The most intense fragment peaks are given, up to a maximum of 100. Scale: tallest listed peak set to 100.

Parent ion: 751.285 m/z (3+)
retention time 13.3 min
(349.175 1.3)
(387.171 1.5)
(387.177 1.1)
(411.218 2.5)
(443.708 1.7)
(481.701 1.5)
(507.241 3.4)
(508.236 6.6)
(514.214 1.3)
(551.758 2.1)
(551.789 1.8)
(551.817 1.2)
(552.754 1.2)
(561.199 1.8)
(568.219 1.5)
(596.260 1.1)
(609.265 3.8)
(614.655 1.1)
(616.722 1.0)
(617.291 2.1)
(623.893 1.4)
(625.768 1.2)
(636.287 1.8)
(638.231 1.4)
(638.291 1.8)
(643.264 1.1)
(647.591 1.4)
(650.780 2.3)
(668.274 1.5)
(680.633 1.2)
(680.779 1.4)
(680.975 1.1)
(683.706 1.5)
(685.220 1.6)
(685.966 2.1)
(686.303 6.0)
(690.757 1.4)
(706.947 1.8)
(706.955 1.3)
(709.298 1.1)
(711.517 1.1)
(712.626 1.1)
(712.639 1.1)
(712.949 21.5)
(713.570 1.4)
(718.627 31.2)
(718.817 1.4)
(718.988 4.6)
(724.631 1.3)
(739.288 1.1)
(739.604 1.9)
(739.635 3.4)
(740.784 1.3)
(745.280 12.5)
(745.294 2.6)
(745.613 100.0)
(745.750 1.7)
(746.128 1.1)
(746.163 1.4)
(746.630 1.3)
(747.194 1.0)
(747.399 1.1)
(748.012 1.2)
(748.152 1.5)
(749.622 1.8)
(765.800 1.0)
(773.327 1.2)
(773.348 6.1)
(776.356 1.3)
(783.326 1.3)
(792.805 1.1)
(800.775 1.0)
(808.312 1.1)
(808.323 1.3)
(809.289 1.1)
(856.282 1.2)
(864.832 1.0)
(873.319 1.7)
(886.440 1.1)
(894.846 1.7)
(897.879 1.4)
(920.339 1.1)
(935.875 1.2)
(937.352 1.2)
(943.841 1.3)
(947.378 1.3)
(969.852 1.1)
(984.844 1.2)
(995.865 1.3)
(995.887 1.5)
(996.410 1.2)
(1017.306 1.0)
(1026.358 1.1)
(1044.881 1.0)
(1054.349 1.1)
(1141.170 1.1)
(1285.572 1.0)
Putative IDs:
1. QRGS(+79.97)ETDT(+79.97)DSEIHESASDK, probability 65%
2. QRGS(+79.97)ET(+79.97)DTDSEIHESASDK, probability 20%
3. QRGSET(+79.97)DT(+79.97)DSEIHESASDK, probability 5%
4. QRGS(+79.97)ETDTDS(+79.97)EIHESASDK, probability 5%
Precursor neutral mass: 2250.833 Da
Labelled peaks (top candidate): 349.175 y3, 387.177 y7++, 411.218 b4-H3PO4, 507.241 y5, 508.236 y9++, 551.758 y10++, 609.265 y11++, 636.287 y6, 638.231 b5, 650.780 y12-H3PO4++, 683.706 b11++, 690.757 y12-H2O++, 718.627 precursor-H3PO4+++, 739.288 b6, 745.280 precursor-H2O+++, 745.613 precursor-NH3+++, 773.348 y7, 873.319 b14++, 886.440 y8, 937.352 b8-H3PO4, 943.841 b16-NH3++, 995.865 b17++, 1017.306 b8-H2O, 1044.881 b18-NH3++

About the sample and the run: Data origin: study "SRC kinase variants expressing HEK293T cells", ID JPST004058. Sampled organism(s): Homo sapiens. The digesting enzyme was trypsin.